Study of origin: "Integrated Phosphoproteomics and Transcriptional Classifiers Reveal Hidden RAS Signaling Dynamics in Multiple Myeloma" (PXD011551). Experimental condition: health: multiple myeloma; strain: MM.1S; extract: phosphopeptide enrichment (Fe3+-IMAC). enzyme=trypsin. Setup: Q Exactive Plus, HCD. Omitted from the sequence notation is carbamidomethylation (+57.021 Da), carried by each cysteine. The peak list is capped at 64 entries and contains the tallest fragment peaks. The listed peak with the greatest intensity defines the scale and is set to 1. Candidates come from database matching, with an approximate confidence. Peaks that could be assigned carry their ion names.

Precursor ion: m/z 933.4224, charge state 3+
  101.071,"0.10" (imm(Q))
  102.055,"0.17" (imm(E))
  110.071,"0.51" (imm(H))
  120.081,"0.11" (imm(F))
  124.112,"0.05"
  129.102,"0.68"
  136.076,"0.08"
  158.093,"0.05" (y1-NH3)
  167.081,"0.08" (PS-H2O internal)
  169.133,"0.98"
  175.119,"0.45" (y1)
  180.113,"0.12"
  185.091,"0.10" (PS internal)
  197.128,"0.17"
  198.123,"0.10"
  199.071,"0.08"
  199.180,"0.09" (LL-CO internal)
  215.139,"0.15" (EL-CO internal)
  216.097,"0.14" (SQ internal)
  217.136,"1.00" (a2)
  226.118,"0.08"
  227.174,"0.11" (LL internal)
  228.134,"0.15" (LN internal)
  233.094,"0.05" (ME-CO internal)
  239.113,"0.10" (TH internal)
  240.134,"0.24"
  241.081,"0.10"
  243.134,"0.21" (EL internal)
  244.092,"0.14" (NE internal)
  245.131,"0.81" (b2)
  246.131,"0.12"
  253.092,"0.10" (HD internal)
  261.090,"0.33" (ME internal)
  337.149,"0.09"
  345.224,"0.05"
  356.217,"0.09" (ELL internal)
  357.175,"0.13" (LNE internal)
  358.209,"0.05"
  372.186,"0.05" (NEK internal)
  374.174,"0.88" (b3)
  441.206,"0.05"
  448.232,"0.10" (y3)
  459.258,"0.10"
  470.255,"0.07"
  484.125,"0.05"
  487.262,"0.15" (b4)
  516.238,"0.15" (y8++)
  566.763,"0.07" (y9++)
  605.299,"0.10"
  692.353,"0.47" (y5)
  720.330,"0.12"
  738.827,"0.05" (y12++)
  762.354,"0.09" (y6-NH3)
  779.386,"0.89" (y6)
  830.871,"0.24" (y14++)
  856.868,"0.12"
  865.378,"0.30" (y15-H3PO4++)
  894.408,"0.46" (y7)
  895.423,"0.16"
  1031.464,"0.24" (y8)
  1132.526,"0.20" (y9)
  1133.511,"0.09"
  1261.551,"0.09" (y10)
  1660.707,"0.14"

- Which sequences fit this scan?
  LMELLNEKS(+79.97)PSSQETHDSPFCLR - confident

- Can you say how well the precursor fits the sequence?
  m/z calculated: 933.4224. Resulting error: 0.0 ppm.

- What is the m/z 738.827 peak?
  The peak at m/z 738.827 is assigned to y12++, which represents the last 12 residues (SQETHDSPFCLR), charge 2+.

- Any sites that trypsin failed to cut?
  The missed-cleavage count is 1, with no cut after K8.

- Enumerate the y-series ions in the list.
  y1, y3, y5, y6, y7, y8, y9, y10, y12 and y14.